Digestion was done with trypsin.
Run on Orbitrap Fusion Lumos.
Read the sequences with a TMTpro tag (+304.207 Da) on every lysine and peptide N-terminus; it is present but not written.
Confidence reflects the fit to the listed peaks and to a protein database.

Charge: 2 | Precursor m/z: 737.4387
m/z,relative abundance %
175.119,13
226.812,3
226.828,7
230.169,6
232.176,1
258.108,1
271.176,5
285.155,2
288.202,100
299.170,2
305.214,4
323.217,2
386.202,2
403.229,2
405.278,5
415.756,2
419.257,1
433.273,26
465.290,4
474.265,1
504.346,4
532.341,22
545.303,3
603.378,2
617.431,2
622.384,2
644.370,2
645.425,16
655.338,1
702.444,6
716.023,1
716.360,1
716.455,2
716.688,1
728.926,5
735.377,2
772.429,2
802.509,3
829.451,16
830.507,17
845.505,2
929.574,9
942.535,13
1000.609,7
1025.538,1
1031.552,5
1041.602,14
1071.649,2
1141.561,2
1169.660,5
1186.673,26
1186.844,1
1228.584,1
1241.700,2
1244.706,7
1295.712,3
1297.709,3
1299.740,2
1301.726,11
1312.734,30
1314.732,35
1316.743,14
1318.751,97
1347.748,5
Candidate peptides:
* QVIGQVAADLR 99%
Modifications: only the fixed ones
Calculated mass: 1472.8636 Da
Share of listed intensity explained: 55%
Bond coverage: 10 of 10
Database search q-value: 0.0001
Neutral mass: 1472.863 Da
Order not fixed by the main ion series: none
Peak annotations: 175.12 y1, 288.20 y2, 403.23 y3, 474.27 y4, 545.30 y5, 644.37 y6, 772.43 y7, 829.45 y8, 942.54 y9, 1041.60 y10, 433.27 b1, 532.34 b2, 645.43 b3, 702.44 b4, 830.51 b5, 929.57 b6, 1000.61 b7, 1071.65 b8, 1186.67 b9, 271.18 y2-NH3, 386.20 y3-NH3, 405.28 a1, 504.35 a2, 617.43 a3, 802.51 a5, 728.93 precursor-NH3++, 258.11 int AAD, 285.16 int GQV, 299.17 int IGQ, 305.21 intact tag